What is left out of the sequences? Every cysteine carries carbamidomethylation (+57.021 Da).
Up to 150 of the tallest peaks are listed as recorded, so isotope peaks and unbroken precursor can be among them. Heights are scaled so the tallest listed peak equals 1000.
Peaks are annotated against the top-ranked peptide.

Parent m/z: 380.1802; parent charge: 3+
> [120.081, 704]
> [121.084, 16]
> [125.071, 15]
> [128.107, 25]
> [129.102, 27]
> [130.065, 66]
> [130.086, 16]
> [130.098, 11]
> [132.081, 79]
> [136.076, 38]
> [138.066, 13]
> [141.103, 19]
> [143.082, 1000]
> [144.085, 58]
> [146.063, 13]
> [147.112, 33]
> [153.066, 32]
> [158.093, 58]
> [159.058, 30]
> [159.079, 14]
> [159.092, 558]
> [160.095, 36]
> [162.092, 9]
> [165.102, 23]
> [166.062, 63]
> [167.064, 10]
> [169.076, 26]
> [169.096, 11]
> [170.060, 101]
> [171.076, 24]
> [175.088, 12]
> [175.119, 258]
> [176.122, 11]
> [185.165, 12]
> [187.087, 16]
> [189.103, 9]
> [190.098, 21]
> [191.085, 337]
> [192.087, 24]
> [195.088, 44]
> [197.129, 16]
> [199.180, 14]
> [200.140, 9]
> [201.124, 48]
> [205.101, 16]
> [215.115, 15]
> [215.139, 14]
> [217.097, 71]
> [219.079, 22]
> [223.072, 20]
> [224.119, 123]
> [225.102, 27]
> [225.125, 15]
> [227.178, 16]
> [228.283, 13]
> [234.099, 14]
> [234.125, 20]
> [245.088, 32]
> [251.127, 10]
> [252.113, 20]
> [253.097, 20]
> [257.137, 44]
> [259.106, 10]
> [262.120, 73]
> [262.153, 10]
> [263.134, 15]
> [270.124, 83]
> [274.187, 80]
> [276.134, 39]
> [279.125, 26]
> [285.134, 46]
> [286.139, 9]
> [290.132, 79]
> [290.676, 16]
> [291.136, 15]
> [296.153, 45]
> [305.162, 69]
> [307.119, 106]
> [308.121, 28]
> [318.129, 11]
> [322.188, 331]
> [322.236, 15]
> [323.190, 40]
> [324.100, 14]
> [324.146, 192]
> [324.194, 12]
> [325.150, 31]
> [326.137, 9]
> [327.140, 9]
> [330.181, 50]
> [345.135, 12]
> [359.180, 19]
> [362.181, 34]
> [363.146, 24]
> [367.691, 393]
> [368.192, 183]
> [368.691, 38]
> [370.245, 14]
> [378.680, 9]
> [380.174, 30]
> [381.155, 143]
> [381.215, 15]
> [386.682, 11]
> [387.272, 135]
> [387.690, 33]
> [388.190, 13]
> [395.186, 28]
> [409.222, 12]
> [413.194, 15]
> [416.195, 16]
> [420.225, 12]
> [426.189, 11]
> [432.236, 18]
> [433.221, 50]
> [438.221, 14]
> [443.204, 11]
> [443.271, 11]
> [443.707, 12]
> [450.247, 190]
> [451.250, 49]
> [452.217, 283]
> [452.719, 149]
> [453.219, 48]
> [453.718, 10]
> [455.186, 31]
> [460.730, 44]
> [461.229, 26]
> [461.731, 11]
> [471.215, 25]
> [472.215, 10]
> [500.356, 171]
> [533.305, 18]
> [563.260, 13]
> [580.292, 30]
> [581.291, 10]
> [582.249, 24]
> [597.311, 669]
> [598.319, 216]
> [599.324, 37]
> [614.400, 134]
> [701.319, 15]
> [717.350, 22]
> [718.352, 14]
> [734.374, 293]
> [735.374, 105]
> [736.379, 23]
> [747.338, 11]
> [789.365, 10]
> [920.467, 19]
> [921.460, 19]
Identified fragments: 175.119: y1 +R | 322.188: y2 +F | 450.247: y3 +Q | 597.311: y4 +F | 734.374: y5 +H | 367.691: y5(2+) | 460.730: y6(2+) +W | 219.079: b2 +SM | 158.093: y1-NH3 | 305.162: y2-NH3 | 432.236: y3-H2O | 433.221: y3-NH3 | 580.292: y4-NH3 | 717.350: y5-NH3 | 359.180: y5-NH3(2+) | 452.217: y6-NH3(2+) | 191.085: a2 | 276.134: FQ internal | 285.134: HF internal | 290.132: MW-CO internal | 296.153: WH-CO internal | 318.129: MW internal | 324.146: WH internal | 413.194: HFQ internal | 455.186: MWH internal | 471.215: WHF internal | 120.081: Imm-F | 159.092: Imm-W | 121.084: Imm-F isotope | 160.095: Imm-W isotope | 176.122: y1 isotope | 192.087: a2 isotope | 286.139: HF internal isotope | 291.136: MW-CO internal isotope | 323.190: y2 isotope | 324.194: y2 2nd isotope | 325.150: WH internal isotope | 368.192: y5(2+) isotope | 368.691: y5(2+) 2nd isotope | 451.250: y3 isotope | 452.719: y6-NH3(2+) isotope | 453.219: y6-NH3(2+) 2nd isotope | 453.718: y6-NH3(2+) 3rd isotope | 461.229: y6(2+) isotope | 461.731: y6(2+) 2nd isotope | 472.215: WHF internal isotope | 581.291: y4-NH3 isotope | 598.319: y4 isotope | 599.324: y4 2nd isotope | 718.352: y5-NH3 isotope | 735.374: y5 isotope | 736.379: y5 2nd isotope
Hits:
* SMWHFQFR (prob. 0.99)
Monoisotopic mass: 1137.5178 Da | Precursor mass error: +0.8 ppm | Share of listed intensity explained: 60% | Backbone bonds with an ion: 6 of 7 | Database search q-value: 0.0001 | Taxon: Bombyx mori | Order not fixed by the main ion series: S1-M2

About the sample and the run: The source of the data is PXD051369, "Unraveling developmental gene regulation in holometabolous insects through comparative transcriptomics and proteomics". The material is from Bombyx mori. The sample: material: whole animal; time: egg, freshly laid (white); stage: egg. Proteolysis: trypsin. Fragment spectra were generated by HCD and measured on Orbitrap Exploris 480.